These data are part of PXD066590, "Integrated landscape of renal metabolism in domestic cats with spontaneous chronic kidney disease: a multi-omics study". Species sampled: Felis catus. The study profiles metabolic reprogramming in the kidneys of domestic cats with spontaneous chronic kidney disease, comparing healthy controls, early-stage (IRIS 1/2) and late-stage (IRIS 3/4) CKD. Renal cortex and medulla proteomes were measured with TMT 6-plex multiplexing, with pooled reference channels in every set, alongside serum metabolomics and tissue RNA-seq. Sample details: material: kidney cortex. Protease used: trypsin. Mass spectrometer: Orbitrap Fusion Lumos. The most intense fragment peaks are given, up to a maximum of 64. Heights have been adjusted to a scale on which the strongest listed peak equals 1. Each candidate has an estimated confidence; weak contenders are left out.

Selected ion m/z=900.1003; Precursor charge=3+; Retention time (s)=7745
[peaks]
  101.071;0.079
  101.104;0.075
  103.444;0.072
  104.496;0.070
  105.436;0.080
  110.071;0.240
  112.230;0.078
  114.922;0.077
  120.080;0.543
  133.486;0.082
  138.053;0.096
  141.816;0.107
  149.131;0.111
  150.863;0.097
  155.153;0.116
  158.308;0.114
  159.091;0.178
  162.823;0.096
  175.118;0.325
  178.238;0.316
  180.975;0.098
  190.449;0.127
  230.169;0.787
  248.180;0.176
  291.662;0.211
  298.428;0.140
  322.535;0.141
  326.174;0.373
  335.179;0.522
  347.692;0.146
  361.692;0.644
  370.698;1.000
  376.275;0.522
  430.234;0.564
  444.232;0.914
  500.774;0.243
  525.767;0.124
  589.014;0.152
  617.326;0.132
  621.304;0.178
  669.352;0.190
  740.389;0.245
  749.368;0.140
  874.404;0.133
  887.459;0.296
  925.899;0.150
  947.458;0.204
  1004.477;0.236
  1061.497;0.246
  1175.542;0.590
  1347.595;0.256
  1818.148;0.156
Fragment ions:
101.071,imm Q
110.071,imm H
120.080,imm F
175.118,y1
230.169,cleaved tag
291.662,b3++
326.174,b4-H2O++
335.179,b4++
361.692,b5-H2O++
370.698,b5++
444.232,b6++
500.774,b7++
621.304,y5
669.352,b4
740.389,b5
749.368,y6
887.459,b6
947.458,y8
1004.477,y9
1061.497,y10
1175.542,y12
1347.595,y14
Top hit: [TMT6plex]-TNHSAFLFGFGDGGGGPTQTMVDR [high, 99%]
Modifications: a TMT 6/10/11-plex tag on the N-terminus
Precursor error: -0.7 ppm
Intensity explained: 65%
Protein's organism: Felis catus